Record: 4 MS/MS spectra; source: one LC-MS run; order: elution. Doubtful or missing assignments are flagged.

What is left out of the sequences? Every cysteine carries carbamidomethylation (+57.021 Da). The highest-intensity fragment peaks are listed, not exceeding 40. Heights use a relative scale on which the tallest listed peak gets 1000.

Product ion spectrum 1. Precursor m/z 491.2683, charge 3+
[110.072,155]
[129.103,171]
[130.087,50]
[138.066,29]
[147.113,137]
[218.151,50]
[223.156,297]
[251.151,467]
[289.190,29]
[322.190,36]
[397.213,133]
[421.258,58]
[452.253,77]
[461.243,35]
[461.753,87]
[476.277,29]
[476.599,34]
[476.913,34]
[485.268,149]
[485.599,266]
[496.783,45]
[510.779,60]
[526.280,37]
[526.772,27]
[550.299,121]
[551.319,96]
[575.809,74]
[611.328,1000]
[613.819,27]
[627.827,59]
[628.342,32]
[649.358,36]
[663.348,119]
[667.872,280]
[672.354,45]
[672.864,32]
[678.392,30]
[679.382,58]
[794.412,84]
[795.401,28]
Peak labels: 611.328 y11^2+ | 251.151 b2 | 223.156 a2 | 667.872 y12^2+ | 485.599 p-NH3^3+ | 129.103 y1-H2O | 110.072 imm. H | 485.268 p-H2O^3+ | 147.113 y1 | 397.213 b7^2+ | 550.299 b5 | 663.348 b12^2+ | 551.319 y5 | 461.753 y8^2+ | 794.412 y7 | 452.253 y4 | 575.809 y10^2+ | 510.779 b9^2+ | 627.827 b11^2+ | 679.382 y6 | 421.258 b4 | 130.087 y1-NH3 | 218.151 y2 | 526.280 y9^2+ | 322.190 b3 | 461.243 b8^2+ | 678.392 b6 | 289.190 y3
Candidate peptides: {"HIAVEKDQVYAAK": "near certain"}
Theoretical neutral mass: 1470.7831 Da

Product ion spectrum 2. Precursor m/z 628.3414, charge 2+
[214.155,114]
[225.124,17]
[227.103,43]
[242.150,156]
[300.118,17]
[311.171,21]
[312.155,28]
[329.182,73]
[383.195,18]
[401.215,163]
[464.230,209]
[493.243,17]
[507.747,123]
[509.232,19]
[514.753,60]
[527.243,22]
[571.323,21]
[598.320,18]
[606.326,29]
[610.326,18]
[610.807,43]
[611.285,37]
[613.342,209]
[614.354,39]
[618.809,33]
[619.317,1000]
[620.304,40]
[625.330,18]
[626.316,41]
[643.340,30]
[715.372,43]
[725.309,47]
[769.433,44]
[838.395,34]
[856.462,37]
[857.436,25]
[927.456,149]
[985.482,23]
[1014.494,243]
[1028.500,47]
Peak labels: 613.342 y6 | 242.150 b2 | 214.155 a2 | 329.182 b3 | 769.433 y8 | 626.316 b7-NH3 | 856.462 y9 | 643.340 b7 | 312.155 b3-NH3 | 527.243 b6-NH3 | 311.171 b3-H2O | 625.330 b7-H2O | 383.195 b4-NH3 | 225.124 b2-NH3
Candidate peptides: {"QLSASGVPVNGAR": "very likely"}
Theoretical neutral mass: 1254.6680 Da

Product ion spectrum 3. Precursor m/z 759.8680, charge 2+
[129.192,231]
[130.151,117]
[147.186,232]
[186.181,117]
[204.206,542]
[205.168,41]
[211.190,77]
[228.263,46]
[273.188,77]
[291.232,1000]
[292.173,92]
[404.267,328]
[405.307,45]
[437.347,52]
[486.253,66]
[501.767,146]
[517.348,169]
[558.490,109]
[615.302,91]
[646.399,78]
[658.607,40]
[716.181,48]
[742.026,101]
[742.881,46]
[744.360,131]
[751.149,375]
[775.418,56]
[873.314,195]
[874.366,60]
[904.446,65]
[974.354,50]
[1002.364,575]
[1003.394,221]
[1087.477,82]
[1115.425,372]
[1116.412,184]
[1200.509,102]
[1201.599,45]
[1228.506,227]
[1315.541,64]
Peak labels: 904.446 y8 | 775.418 y7
Candidate peptides: {"AREEEEEELLSGK": "toss-up"}

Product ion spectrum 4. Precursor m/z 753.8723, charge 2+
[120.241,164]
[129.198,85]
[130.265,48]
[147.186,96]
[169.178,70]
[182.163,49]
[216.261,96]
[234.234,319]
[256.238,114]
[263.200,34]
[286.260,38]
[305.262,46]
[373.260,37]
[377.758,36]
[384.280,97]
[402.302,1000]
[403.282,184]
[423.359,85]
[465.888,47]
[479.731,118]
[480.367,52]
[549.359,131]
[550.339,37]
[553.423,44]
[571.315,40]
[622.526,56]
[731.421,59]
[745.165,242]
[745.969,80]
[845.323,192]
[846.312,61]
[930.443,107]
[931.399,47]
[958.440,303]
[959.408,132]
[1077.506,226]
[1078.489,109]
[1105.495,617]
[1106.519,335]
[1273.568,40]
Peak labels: 1105.495 b9 | 958.440 b8 | 479.731 b8^2+ | 930.443 a8
Candidate peptides: {"RESPTCNLFPASK": "toss-up"}

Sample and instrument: Experimental condition: run type: standard. MS/MS fragmentation: HCD. The sample consists of synthetic peptides.